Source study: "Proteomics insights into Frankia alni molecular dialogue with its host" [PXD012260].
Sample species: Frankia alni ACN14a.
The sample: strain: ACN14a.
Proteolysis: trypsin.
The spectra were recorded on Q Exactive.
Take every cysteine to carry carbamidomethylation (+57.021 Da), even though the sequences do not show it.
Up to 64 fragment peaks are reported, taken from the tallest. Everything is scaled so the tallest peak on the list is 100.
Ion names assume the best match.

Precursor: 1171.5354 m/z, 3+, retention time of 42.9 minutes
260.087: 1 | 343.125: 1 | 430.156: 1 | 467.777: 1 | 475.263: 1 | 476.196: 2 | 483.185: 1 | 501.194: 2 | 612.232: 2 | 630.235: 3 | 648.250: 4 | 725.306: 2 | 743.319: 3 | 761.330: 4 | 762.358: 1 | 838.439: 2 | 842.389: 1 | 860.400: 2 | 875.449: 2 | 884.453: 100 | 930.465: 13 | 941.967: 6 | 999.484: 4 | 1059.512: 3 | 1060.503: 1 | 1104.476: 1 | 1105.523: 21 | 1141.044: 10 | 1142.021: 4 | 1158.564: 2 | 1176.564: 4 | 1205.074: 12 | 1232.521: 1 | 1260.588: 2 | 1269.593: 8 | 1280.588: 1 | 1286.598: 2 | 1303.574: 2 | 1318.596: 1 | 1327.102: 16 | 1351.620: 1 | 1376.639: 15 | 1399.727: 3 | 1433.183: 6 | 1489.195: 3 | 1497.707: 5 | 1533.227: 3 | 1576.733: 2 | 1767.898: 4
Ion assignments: 260.087: b3 | 343.125: b4-H2O | 430.156: b5-H2O | 475.263: y5 | 501.194: b6-H2O | 630.235: b7-H2O | 648.250: b7 | 743.319: b8-H2O | 761.330: b8 | 842.389: b9-H2O | 860.400: b9 | 875.449: y17-H2O++ | 884.453: y17++ | 930.465: y10 | 941.967: y18++ | 999.484: y19++ | 1059.512: y11 | 1104.476: b11 | 1105.523: y21++ | 1141.044: y22++ | 1158.564: y12 | 1176.564: y23++ | 1205.074: y24++ | 1232.521: b13 | 1260.588: y25-H2O++ | 1269.593: y25++ | 1303.574: b14 | 1318.596: y26-NH3++ | 1327.102: y26++ | 1376.639: y27++ | 1399.727: y14 | 1433.183: y28++ | 1489.195: y29-NH3++ | 1497.707: y29++ | 1533.227: y30++ | 1576.733: y31++ | 1767.898: y17
Candidates:
1. GDSTSAEIVDEGAAPDDDPRDLQVEPAGTETAAGR 99%
Theoretical neutral mass: 3511.5823 Da | Precursor error: +0.6 ppm | Explained intensity: 93% | Backbone bonds with an ion: 20 of 34 | Precursor neutral mass: 3511.584 Da | Residues the ladder does not order: G1-S3, P15-D16, P19-D21, L22-Q23, P26-E30, T31-R35